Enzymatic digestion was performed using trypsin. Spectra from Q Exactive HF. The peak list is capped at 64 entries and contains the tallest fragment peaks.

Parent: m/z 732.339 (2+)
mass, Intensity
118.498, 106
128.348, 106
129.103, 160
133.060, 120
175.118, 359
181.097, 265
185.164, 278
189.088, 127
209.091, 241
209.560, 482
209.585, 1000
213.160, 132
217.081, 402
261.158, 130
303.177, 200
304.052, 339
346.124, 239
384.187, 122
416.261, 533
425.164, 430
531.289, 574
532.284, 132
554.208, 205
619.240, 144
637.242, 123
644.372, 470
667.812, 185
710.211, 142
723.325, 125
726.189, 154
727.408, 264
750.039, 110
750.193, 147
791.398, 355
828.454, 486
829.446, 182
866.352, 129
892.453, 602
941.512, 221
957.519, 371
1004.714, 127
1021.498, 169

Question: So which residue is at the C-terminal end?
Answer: The residue is arginine (R).

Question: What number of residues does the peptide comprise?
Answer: Its length is 12 residues.

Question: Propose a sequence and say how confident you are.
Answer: EPTDETM[Oxidation]LDLQR (near certain)

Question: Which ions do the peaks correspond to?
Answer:
175.118: y1+
209.091: b2-H2O+
303.177: y2+
346.124: int TDE
416.261: y3+
425.164: b4-H2O+
531.289: y4+
554.208: b5-H2O+
644.372: y5+
667.812: y11++
723.325: prec-H2O++
727.408: y6-CH4SO+
828.454: y7-CH4SO+
892.453: y7+
1021.498: y8+

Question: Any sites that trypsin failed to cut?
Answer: No, none.

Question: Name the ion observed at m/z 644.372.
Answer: Assignment for m/z 644.372: y5+, i.e. the last 5 residues (LDLQR), charge 1+.

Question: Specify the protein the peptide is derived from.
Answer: Serine/threonine-protein kinase ROP18 (ROP18, Q2PAY2), residues 288 to 299.